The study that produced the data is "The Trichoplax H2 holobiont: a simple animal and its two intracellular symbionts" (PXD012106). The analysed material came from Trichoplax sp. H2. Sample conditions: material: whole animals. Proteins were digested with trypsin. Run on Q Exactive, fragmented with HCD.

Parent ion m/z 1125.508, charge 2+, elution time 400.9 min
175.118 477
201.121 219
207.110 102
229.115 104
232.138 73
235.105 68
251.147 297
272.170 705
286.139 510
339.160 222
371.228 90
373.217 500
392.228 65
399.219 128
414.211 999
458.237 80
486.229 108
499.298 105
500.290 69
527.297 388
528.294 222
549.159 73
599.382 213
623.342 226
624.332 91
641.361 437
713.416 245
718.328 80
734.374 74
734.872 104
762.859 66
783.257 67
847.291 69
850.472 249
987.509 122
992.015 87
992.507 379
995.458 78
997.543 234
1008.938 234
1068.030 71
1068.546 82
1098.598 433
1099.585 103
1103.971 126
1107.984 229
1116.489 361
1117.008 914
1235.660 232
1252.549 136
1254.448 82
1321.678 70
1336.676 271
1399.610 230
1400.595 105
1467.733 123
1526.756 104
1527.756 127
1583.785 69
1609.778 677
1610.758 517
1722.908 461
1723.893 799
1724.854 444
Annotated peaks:
mz,ion
272.170,y2
373.217,y3
175.118,y1
1098.598,y9
1116.489,p-H2O^2+
997.543,y8
1235.660,y10
599.382,y5
1467.733,y12
734.872,y12^2+ isotope
207.110,a2
734.374,y12^2+
235.105,b2
783.257,b7
First choice: SFC[+57.0215]SGEDMTHTFHNLLTPR
Confidence: almost certain
PTMs: carbamidomethylation on C3
Calculated mass: 2248.9994 Da
Share of listed intensity explained: 24%
Bonds covered: 9 of 18
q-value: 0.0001
From protein: Metallo-beta-lactamase domain-containing protein (TRIADDRAFT_37642, B3RTI2)
Location: 294-312
Observed mass: 2249.001 Da
Residues the ladder does not order: S1-F2, C3-D7, M8-T9, F12-N14